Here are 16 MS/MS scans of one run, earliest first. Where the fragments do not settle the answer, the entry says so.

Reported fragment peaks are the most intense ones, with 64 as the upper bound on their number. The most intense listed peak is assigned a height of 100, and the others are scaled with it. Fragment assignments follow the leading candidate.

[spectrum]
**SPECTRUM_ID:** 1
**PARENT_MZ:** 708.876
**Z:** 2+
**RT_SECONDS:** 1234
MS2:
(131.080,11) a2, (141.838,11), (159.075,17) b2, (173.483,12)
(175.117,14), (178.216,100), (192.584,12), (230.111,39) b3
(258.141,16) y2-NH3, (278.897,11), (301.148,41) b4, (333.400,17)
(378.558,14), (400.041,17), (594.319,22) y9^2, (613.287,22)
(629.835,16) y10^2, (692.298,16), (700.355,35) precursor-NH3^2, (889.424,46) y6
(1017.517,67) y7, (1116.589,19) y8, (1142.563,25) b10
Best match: SAAAVKNEK(gg)EQK
Confidence in the match: 0.95
Protein's organism: Homo sapiens

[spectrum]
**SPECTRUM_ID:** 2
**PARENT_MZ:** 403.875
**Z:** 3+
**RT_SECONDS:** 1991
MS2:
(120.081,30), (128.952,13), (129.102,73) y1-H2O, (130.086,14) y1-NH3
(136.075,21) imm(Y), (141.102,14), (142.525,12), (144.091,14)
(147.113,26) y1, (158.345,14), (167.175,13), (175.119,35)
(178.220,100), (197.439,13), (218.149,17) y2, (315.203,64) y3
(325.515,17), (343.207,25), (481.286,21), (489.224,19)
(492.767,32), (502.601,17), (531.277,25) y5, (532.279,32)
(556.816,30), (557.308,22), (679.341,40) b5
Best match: K(gg)YSSVSEPAK
Confidence in the match: 0.90
Protein's organism: Homo sapiens

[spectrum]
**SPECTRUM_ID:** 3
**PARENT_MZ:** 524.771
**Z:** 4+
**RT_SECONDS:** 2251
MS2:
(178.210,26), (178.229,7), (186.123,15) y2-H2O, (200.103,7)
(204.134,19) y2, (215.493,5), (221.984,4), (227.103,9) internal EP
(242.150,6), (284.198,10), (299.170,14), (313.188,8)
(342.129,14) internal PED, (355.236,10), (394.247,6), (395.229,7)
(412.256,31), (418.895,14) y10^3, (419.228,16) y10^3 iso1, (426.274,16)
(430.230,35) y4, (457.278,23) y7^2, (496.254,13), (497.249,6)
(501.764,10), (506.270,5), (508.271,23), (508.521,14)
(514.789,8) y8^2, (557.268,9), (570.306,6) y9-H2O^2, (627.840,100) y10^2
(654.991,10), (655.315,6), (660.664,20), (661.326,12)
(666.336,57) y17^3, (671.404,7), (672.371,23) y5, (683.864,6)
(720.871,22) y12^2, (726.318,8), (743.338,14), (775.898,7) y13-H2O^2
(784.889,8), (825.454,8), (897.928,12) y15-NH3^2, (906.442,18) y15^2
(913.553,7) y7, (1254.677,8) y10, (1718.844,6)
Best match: VGKNEQGEPEDLKK(gg)PEGK
Confidence in the match: 0.90
Alternative assignments: VGKNEQGEPEDLK(gg)KPEGK 0.05
Protein's organism: Homo sapiens

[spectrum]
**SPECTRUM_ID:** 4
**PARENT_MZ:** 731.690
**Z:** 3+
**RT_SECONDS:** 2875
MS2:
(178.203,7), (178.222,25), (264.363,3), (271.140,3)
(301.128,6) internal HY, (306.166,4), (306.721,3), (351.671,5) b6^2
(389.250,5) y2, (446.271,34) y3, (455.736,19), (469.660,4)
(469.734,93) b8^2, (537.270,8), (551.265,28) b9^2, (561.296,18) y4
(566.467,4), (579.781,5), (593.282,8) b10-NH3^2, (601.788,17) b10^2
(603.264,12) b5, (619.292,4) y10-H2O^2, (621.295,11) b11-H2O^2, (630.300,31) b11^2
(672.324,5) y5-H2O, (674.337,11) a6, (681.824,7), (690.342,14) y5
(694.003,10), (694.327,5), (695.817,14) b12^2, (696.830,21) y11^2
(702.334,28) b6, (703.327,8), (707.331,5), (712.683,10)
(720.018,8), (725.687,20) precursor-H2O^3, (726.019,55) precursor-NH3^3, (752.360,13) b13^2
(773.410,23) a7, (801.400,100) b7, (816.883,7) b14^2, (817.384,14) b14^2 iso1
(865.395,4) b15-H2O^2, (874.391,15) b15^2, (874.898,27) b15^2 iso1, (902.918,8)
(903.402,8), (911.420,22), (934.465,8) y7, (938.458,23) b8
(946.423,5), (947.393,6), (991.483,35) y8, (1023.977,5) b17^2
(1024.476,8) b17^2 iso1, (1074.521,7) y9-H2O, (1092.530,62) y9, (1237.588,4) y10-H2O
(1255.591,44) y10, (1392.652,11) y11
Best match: RGQTC(cam)VVHYTGMLEDGK(gg)K
Confidence in the match: 0.90
Alternative assignments: RGQTC(cam)VVHYTGMLEDGKK(gg) 0.05
Protein's organism: Homo sapiens

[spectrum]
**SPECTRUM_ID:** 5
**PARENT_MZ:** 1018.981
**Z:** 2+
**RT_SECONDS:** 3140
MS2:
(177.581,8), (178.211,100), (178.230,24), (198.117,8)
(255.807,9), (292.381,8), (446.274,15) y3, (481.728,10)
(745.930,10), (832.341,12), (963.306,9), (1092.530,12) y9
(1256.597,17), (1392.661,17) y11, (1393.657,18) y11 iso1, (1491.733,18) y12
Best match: GQTC(cam)VVHYTGMLEDGK(gg)K
Confidence in the match: 0.85
Alternative assignments: GQTC(cam)VVHYTGMLEDGKK(gg) 0.05
Protein's organism: Homo sapiens

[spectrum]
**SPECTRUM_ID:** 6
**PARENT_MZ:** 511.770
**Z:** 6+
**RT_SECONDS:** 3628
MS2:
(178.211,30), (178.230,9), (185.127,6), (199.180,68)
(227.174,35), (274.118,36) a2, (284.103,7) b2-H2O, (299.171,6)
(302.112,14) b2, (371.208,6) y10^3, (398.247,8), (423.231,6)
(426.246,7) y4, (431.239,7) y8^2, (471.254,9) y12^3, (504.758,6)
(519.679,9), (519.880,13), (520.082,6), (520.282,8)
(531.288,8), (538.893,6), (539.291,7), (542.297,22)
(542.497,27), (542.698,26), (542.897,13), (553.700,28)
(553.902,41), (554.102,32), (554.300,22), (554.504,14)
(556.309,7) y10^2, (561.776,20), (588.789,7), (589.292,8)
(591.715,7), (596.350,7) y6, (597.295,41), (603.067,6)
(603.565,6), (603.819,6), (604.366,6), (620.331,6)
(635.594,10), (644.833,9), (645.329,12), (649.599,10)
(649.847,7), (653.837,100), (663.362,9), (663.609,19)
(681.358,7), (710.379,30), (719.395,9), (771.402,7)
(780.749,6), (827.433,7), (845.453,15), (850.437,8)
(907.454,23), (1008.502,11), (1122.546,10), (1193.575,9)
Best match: DWIKDRVEQIK(gg)EYHHLHQAVHAAK
Confidence in the match: 0.50
Alternative assignments: DWIK(gg)DRVEQIKEYHHLHQAVHAAK 0.40
Protein's organism: Homo sapiens

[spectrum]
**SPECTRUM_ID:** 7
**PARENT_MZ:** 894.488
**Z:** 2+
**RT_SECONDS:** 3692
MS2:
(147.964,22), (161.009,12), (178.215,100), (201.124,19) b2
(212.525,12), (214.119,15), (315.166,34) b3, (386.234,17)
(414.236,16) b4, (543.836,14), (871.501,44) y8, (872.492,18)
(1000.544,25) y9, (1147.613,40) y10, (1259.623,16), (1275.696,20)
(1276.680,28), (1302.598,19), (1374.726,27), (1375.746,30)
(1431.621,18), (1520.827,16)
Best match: TVNVVQFEPSK(gg)GAIGK
Confidence in the match: 0.85
Alternative assignments: TVNVVQFEPSKGAIGK(gg) 0.05
Protein's organism: Homo sapiens

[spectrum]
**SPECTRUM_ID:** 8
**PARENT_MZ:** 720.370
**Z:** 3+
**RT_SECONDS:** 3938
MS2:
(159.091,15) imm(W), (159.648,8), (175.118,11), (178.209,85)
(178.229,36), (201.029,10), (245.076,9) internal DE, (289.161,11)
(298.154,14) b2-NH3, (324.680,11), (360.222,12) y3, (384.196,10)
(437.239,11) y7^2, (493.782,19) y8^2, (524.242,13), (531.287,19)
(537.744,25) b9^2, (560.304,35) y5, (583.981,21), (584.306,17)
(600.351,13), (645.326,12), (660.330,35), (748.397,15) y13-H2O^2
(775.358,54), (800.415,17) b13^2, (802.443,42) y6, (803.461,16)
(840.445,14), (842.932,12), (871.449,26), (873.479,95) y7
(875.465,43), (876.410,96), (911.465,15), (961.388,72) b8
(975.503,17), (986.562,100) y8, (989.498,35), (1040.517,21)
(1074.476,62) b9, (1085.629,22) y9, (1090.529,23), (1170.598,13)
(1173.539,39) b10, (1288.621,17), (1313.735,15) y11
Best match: WKDTDEADLVLAK(gg)EANVK
Confidence in the match: 0.90
Protein's organism: Homo sapiens

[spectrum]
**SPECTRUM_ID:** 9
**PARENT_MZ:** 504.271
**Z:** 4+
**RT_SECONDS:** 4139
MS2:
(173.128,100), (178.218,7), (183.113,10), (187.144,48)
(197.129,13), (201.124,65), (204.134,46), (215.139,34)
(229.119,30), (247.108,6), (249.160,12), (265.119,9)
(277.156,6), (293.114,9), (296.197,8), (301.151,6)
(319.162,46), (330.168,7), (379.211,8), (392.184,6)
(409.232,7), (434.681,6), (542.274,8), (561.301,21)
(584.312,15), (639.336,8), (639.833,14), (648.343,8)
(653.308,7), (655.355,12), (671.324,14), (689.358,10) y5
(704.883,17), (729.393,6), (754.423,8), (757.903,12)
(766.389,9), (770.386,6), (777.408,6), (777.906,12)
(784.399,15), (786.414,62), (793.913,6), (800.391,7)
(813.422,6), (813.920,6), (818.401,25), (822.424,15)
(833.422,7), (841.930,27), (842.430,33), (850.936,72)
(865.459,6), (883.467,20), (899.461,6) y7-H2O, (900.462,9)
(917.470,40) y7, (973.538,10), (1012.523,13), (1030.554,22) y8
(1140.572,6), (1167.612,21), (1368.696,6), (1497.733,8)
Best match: ININESAK(gg)IIDLYHEK
Confidence in the match: 0.90
Protein's organism: Homo sapiens

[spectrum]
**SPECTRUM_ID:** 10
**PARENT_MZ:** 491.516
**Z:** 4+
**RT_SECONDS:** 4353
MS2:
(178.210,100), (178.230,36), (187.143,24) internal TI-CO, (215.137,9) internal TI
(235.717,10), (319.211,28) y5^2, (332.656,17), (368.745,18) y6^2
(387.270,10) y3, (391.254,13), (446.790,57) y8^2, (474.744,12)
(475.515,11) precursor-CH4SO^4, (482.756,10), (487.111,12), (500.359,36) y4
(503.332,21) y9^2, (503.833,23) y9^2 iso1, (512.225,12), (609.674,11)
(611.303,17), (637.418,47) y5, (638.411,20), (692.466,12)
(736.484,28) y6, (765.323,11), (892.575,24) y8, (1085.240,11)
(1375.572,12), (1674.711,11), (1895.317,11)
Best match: M(ox)LGHSADETIGVVHLVLR
Confidence in the match: 0.90
Protein's organism: Homo sapiens

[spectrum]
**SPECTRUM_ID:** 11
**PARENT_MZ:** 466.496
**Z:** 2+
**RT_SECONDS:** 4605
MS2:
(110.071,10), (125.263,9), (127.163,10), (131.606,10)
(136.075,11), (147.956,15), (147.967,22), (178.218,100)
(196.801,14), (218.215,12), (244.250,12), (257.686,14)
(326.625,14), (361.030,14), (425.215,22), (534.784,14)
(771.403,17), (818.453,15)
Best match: unassigned

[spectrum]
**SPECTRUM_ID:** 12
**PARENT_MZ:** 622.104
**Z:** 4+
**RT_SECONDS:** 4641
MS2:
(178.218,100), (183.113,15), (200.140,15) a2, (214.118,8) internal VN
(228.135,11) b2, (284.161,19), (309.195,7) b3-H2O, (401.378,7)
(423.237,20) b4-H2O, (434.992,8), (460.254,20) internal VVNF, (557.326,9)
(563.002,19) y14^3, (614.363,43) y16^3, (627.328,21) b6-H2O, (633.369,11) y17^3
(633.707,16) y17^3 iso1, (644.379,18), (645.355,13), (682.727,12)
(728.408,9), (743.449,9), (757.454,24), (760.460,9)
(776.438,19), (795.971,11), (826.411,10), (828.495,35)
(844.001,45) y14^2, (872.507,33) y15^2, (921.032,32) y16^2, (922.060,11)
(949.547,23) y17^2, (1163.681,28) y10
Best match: QVVNFGPGPAK(gg)LPHSVLLEIQK
Confidence in the match: 0.85
Protein's organism: Homo sapiens

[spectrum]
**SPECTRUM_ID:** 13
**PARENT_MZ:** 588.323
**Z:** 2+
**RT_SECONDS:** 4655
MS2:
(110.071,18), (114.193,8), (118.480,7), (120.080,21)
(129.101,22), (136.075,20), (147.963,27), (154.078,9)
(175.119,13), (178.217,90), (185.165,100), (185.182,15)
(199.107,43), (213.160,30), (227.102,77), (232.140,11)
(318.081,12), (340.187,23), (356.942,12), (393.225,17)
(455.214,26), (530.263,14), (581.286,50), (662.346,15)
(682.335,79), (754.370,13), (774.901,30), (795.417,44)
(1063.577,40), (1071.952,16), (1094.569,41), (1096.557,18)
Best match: no confident match

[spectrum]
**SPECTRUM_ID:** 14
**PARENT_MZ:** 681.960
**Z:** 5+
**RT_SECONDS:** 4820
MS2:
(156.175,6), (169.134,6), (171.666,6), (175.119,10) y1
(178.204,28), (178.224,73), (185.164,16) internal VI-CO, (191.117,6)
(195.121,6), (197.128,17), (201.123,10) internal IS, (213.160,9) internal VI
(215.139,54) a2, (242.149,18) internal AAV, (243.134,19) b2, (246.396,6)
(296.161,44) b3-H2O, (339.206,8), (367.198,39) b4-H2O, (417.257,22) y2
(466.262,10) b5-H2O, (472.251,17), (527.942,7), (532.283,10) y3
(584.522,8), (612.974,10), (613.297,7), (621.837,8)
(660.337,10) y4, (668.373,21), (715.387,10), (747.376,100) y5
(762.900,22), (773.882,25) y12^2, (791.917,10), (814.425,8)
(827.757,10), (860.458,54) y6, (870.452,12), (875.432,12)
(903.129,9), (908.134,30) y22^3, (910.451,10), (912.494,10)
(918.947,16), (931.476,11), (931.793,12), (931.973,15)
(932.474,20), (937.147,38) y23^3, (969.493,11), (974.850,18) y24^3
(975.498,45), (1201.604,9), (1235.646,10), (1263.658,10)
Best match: EIAAVISPELEHLDKTLPTM(ox)NNLISQDK(gg)R
Confidence in the match: 0.90
Protein's organism: Homo sapiens

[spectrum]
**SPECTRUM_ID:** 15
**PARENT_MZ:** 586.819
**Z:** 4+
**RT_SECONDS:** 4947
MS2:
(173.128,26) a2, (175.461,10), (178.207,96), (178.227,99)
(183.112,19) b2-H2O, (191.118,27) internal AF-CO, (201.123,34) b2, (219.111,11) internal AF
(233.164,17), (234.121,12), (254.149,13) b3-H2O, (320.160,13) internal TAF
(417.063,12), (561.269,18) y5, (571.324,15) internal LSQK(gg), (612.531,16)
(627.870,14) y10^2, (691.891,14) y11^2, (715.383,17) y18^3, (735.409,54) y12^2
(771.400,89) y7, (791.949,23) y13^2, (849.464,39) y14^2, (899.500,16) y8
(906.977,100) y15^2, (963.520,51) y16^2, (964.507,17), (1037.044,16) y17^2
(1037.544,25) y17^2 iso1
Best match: VTAFLDDLSQK(gg)LKPLGEAER
Confidence in the match: 0.95
Protein's organism: Homo sapiens

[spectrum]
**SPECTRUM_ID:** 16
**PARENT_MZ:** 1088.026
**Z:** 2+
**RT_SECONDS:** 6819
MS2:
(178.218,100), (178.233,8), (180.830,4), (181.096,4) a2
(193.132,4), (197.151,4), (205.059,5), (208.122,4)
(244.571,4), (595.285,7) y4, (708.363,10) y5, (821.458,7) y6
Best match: (pyro)-QPVADDTC(cam)LEK(gg)LLDWFK
Confidence in the match: 0.60

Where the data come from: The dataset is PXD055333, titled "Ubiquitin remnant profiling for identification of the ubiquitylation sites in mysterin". The material is from Homo sapiens. The study maps ubiquitylation sites in the ubiquitin ligase mysterin by ubiquitin remnant (K-ε-GG) profiling. HEK293T cells transiently expressed FLAG-tagged wild-type mysterin or its RING finger, RZ finger, ATPase, or combined mutants, or an empty mock control, each in duplicate. The proteins underwent trypsin digestion. MS/MS on Orbitrap Fusion Lumos, fragmentation by HCD.